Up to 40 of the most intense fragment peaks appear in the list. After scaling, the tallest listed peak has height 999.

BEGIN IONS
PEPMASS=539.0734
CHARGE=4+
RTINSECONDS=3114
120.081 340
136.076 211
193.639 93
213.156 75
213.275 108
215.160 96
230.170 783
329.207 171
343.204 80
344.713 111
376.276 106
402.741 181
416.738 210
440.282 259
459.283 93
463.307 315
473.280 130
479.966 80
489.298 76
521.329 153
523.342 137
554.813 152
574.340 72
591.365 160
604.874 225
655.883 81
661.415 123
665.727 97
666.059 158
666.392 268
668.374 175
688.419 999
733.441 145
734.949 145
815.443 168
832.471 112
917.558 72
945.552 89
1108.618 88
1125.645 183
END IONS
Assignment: [TMT6plex]-RAPMFIYK[TMT6plex]PQSK[TMT6plex]
Estimated confidence: 0.99
Other contenders: none in contention
Molecular formula: C92[13C]12H168N21[15N]3O22S; Precursor mass error: -7.2 ppm; Share of listed intensity explained: 78%; Backbone bonds with an ion: 9 of 11; Species: Equus caballus; Precursor neutral mass: 2152.264 Da
Assigned peaks: 120.081 imm F, 136.076 imm Y, 193.639 b1^2, 230.170 tag ion, 343.204 b4^2, 344.713 y4^2, 376.276 y1, 416.738 b5^2, 440.282 b2-NH3, 463.307 y2, 473.280 b6^2, 489.298 b8^3, 521.329 internal YK[TMT6plex], 523.342 y5^2, 554.813 b7^2, 574.340 y3-NH3, 591.365 y3, 604.874 y6^2, 661.415 y7^2, 668.374 b4-NH3, 688.419 y4, 733.441 b8^2, 734.949 y8^2, 815.443 b5-NH3, 832.471 b5, 917.558 a6, 945.552 b6, 1108.618 b7

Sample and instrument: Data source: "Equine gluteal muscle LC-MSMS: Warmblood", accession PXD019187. Sampled organism(s): Equus caballus. Recorded for this sample: strain: Warmblood; material: gluteus medius muscle; mixed groups: myofibrillar myopathy and control horses in one TMT10 set; extract: RIPA buffer protein extract, tryptic peptides. The proteins underwent trypsin digestion. Measurements were performed with Q Exactive HF as the instrument.